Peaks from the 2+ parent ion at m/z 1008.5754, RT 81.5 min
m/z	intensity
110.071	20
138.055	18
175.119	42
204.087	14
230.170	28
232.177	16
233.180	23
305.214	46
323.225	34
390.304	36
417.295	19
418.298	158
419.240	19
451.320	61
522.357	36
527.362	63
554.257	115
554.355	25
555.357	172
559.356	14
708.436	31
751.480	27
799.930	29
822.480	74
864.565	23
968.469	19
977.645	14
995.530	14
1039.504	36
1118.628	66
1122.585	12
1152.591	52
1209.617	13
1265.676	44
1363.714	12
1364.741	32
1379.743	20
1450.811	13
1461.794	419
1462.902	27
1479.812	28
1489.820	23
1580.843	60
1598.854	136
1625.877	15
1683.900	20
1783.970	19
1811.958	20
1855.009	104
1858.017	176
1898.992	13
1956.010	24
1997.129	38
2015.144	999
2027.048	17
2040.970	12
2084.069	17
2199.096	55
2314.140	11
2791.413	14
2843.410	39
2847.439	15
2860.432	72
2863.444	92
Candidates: {"(+304.21)-LHPVILASIVDSYER": "99%"}
PTMs: a TMTpro tag on the N-terminus
Theoretical neutral mass: 2015.1376 Da
Cleavages seen: 9 of 14
Residues the ladder does not order: S8-D11, S12-E14
Explained peaks: y13+ (1461.79) | b2+ (555.36) | b1+ (418.30) | y14+ (1598.85) | y4+ (554.26) | a2+ (527.36) | y14-H2O+ (1580.84) | y10+ (1152.59) | cleaved tag (305.21) | y11+ (1265.68) | y1+ (175.12) | a1+ (390.30) | y9+ (1039.50) | y12+ (1364.74) | y14++ (799.93) | b4+ (751.48) | b11+ (1462.90) | b5+ (864.57) | imm(H) (110.07) | y8+ (968.47) | b6+ (977.65) | b8-H2O++ (559.36)

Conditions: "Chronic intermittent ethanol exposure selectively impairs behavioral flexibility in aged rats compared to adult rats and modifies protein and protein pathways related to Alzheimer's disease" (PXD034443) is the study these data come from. The sample is from Rattus norvegicus. The peptides result from digestion with trypsin. Run on Q Exactive HF.